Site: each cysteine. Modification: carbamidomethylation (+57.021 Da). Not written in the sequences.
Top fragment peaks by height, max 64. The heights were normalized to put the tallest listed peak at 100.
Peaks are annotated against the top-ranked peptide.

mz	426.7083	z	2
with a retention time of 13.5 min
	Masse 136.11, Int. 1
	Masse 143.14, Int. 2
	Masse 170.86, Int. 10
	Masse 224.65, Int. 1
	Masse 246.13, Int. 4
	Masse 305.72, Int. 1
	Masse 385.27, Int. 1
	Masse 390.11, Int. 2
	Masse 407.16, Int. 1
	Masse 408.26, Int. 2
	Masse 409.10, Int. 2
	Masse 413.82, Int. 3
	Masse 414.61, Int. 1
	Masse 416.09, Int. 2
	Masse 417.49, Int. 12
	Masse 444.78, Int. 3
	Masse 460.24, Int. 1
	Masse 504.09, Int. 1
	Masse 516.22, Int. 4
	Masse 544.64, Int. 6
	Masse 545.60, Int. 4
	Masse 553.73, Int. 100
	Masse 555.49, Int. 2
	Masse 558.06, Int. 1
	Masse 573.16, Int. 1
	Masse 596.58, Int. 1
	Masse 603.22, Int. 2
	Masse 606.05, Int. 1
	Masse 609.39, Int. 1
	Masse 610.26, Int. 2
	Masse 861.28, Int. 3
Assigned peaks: 390.11 (y4); 553.73 (y5); 610.26 (y6); 417.49 (precursor-H2O++)
Likeliest peptide: ELGYKGGE
Estimated confidence: 0.80
Alternative assignments: another sequence or form (0.20)

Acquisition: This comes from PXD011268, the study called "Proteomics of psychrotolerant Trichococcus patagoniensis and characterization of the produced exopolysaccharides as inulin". Sample organism: Trichococcus patagoniensis. Conditions of this sample: strain: DSM 18806T; material: cells; treatment: growth at 30 °C; extract: French press lysate, in-gel tryptic digest; fraction: gel slice b. Cleavage enzyme: trypsin. Mass spectrometer: LTQ Orbitrap. Fragmentation method: CID. Fragment tolerance: 0.5 m/z.